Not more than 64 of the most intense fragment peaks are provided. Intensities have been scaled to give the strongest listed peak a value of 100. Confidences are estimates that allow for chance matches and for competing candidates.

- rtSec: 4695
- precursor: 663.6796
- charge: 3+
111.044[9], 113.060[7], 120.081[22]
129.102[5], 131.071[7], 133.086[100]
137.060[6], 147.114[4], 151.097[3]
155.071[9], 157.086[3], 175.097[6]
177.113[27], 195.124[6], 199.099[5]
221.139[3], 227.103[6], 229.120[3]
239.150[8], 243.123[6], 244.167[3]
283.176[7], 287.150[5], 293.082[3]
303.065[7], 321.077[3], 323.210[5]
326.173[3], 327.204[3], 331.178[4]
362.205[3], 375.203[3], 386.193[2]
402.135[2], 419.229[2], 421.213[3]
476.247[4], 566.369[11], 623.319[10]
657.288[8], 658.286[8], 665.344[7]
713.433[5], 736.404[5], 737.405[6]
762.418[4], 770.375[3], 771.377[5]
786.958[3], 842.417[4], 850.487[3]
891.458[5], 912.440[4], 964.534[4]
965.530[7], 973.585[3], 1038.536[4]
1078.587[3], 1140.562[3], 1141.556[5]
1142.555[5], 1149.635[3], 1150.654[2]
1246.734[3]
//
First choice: DKDSPNIAALDLLFNSQK (very high, 99%)
Mods: none
Elemental formula: C87H141N23O30
Calculated monoisotopic mass: 1988.0215 Da
Precursor error: -2.3 ppm
Explained intensity: 18%
Cleavages seen: 10 of 17
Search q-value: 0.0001
From protein: Calcium-transporting ATPase 2 (PMC1, P38929)
Location: 709-726
Organism: Saccharomyces cerevisiae
Order not shown by the fragments: D1-N6, L10-D11, S16-Q17
Ion assignments: imm F 120.081; y5 623.319; b6 657.288; b2-NH3 227.103; y1-H2O 129.102; y6 736.404; y4 476.247; b9 912.440; y1 147.114; y3 362.205; b7 770.375; b11 1140.562; b8²⁺ 421.213

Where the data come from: Sample source (organism): Saccharomyces cerevisiae. Recorded for this sample: material: mitochondria; method: Orbitrap Exploris 480, DDA positive mode. Proteins were digested with trypsin.